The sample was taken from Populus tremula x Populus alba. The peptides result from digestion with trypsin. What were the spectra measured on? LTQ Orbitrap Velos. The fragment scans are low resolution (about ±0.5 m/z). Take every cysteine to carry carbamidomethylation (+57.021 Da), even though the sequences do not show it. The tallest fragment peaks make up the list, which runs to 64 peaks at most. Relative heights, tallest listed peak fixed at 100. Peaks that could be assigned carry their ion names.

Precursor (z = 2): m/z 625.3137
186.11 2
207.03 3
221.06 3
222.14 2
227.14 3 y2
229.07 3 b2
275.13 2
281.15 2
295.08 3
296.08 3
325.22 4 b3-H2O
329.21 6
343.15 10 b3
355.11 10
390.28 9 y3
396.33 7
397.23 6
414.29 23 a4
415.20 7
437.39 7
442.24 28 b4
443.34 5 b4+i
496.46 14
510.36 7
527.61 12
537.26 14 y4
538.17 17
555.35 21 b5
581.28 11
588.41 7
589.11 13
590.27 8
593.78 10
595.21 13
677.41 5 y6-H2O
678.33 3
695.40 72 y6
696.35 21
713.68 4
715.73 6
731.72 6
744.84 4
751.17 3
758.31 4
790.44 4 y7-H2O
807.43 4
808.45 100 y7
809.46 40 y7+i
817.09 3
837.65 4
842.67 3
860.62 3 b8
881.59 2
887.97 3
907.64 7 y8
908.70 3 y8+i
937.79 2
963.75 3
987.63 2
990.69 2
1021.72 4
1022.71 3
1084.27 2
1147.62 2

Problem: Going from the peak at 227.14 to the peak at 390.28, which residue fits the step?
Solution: The spacing comes out at 163.14. That corresponds to tyrosine (Y), residue mass 163.06.

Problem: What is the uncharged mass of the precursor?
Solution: Using (m/z − 1.00728) × 2, the mass is 1248.613 Da.

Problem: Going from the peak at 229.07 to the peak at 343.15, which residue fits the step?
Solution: The residue matching the gap of 114.08 is asparagine (N), residue mass 114.04.

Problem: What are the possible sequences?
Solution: LDNVIASFYAH
ID confidence: secure, 99%
Close rivals: -